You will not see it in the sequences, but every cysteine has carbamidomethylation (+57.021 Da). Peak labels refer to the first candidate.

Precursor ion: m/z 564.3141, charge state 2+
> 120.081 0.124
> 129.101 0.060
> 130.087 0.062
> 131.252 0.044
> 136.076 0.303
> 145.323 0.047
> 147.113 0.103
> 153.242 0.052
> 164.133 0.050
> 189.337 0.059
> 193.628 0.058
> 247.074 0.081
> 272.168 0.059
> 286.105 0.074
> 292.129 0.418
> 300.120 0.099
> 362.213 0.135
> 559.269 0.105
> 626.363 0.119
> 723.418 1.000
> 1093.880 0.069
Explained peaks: y1 at 147.11, y5 at 626.36, y6 at 723.42, y6++ at 362.21, b3 at 292.13, y1-H2O at 129.10, y1-NH3 at 130.09, imm. Y at 136.08
Shortlist:
#1 GAYLPPERPK 90%
PTMs: none
Monoisotopic mass: 1126.6135 Da
Intensity explained: 70%
Backbone bonds with an ion: 4 of 9
Precursor neutral mass: 1126.614 Da

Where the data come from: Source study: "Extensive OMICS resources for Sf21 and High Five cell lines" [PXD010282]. The study's record names Spodoptera frugiperda and Trichoplusia ni. Sample details: strain: High Five; material: cells; extract: tryptic peptides, high pH reversed-phase prefractionated; method: MaxQuant Andromeda peak list, HCD FTMS. Peptides were produced with trypsin as the protease. Peaks come from MaxQuant's processed lists, in which most multiply charged fragments are given as 1+.